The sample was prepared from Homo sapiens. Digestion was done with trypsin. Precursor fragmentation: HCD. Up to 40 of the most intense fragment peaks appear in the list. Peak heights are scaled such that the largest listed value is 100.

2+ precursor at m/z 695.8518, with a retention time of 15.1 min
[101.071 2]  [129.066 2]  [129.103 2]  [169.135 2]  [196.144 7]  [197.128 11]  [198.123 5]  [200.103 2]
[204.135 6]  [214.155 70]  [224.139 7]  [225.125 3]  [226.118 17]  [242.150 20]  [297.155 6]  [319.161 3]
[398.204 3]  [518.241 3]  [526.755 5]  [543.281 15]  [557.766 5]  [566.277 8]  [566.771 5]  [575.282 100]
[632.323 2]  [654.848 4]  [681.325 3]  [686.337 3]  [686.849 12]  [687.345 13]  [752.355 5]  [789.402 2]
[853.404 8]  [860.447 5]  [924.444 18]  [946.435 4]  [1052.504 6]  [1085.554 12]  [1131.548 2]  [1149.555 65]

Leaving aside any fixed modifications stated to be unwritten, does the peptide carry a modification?
Yes. Modification(s): oxidation on M9.

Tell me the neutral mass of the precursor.
1389.689 Da, which is the difference m/z − 1.00728 multiplied by 2.

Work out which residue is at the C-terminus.
Lysine, K.

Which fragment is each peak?
204.14 y2 +GK | 319.16 y3 +D | 681.33 y6 +SM[+15.9949]K | 752.36 y7 +A | 853.40 y8 +T | 924.44 y9 +A | 1052.50 y10 +Q | 526.76 y10^2 | 1149.56 y11 +P | 575.28 y11^2 | 242.15 b2 +QI | 129.10 y1-H2O | 860.45 y9-CH4SO | 518.24 y10-NH3^2 | 1085.55 y11-CH4SO | 1131.55 y11-H2O | 543.28 y11-CH4SO^2 | 566.28 y11-H2O^2 | 566.77 y11-NH3^2 | 224.14 b2-H2O | 225.13 b2-NH3 | 101.07 a1 | 214.16 a2 | 686.85 precursor-H2O^2 | 687.35 precursor-NH3^2 | 198.12 internal-PQ-CO | 200.10 internal-QA | 226.12 internal-PQ | 297.16 internal-PQA | 398.20 internal-PQAT

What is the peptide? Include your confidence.
QIPQATASM[+15.9949]KDGK
Reliability: confident, 99%

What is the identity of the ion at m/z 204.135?
The m/z 204.135 peak is y2, meaning the last 2 residues (GK), charge 1+.